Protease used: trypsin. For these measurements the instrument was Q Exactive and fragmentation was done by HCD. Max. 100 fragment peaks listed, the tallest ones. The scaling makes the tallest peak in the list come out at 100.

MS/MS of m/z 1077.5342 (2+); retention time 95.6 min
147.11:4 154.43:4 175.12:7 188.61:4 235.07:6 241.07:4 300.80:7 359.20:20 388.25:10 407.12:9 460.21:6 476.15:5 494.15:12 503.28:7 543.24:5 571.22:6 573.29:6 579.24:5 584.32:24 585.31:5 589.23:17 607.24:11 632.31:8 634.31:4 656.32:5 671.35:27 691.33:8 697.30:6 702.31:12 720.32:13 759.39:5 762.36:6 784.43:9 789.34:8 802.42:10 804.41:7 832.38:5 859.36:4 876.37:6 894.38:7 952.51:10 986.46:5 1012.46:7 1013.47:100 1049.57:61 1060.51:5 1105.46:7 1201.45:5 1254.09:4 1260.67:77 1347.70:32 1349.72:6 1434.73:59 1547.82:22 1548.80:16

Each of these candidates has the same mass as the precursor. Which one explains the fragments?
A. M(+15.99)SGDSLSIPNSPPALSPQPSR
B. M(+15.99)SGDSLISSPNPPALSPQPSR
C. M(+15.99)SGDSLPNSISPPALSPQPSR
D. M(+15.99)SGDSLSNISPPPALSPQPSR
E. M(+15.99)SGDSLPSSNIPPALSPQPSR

Candidate B.

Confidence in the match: secure, 99%
Marked peaks: 175.12 is y1, 235.07 is b2, 359.20 is y3, 407.12 is b4, 476.15 is b5-H2O, 494.15 is b5, 543.24 is b6-CH4SO, 584.32 is y5, 589.23 is b6-H2O, 607.24 is b6, 671.35 is y6, 702.31 is b7-H2O, 720.32 is b7, 784.43 is y7, 789.34 is b8-H2O, 876.37 is b9-H2O, 894.38 is b9, 952.51 is y9, 1049.57 is y10, 1105.46 is b11, 1260.67 is y12, 1347.70 is y13, 1434.73 is y14, 1547.82 is y15